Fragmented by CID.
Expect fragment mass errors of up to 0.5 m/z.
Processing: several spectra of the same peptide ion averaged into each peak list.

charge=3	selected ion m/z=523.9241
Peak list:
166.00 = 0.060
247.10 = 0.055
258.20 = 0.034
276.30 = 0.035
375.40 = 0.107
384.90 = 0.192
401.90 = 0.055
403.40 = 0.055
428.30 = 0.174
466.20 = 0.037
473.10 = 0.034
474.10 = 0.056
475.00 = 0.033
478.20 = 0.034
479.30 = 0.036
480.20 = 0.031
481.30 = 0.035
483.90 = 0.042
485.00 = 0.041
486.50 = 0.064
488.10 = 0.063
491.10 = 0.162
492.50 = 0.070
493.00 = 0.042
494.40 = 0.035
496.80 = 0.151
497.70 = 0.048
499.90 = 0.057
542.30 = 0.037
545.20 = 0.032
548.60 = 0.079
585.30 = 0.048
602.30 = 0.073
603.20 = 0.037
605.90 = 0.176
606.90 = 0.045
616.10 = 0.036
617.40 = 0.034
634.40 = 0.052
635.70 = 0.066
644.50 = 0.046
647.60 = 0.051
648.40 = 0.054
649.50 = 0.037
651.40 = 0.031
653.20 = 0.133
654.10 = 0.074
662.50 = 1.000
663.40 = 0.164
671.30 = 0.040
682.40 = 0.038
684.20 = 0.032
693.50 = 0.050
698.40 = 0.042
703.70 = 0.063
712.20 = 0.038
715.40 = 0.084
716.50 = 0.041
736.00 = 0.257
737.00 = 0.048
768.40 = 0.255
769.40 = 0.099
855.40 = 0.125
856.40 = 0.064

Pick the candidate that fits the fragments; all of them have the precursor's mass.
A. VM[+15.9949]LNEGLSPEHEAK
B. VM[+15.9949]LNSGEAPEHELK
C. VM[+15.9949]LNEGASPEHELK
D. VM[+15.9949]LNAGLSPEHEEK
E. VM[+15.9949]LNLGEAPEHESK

Select D (VM[+15.9949]LNAGLSPEHEEK). Number of matched b and y ions: 9 for A, 7 for B, 9 for C, 19 for D and 10 for E.

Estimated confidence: very high, 99%
Fragment annotation: 662.50 [y12^2]; 736.00 [y13^2]; 768.40 [y6]; 384.90 [y6^2]; 605.90 [y11^2]; 428.30 [y7^2]; 491.10 [y13^3]; 653.20 [y5-H2O or y12-H2O^2]; 855.40 [y7]; 769.40 [y6+i]; 715.40 [b7]; 602.30 [b6]; 856.40 [y7+i]; 247.10 [b2]; 716.50 [b7+i]; 671.30 [y5]; 542.30 [y4]; 603.20 [b6+i]; 276.30 [y2]; 258.20 [y2-H2O]; 545.20 [b5]